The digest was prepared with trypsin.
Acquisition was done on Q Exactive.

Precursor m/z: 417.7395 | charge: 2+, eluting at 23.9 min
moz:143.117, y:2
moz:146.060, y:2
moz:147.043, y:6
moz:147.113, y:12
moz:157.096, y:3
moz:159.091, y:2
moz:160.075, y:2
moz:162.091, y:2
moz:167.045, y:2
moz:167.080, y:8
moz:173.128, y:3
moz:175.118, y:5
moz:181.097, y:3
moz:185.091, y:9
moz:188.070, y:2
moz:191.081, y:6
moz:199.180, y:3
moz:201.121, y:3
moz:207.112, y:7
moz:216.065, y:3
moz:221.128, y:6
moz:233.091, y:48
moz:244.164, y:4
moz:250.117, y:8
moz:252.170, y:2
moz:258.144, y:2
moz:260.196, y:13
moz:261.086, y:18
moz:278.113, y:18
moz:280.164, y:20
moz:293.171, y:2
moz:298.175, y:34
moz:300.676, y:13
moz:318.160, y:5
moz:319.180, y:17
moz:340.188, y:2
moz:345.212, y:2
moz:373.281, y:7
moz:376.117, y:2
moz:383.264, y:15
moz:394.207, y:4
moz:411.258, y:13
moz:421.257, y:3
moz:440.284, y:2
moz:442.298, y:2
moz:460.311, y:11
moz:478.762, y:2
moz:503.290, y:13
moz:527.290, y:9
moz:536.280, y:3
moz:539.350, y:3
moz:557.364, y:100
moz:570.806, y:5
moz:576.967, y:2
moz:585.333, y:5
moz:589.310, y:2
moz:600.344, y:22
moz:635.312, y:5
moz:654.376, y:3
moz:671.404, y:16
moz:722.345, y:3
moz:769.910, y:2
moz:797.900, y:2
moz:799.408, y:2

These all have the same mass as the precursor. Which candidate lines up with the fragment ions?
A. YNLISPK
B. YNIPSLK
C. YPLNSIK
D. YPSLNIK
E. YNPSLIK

Choose E, YNPSLIK. Ion matches (b and y): 5 for A, 5 for B, 3 for C, 4 for D and 7 for E.

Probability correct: 99%
Peak labels: [(147.113, "y1"), (260.196, "y2"), (373.281, "y3"), (460.311, "y4"), (557.364, "y5"), (671.404, "y6"), (278.113, "b2"), (442.298, "y4-H2O"), (539.350, "y5-H2O"), (654.376, "y6-NH3"), (261.086, "b2-NH3"), (250.117, "a2"), (280.164, "PSL-H2O internal"), (298.175, "PSL internal"), (411.258, "PSLI internal")]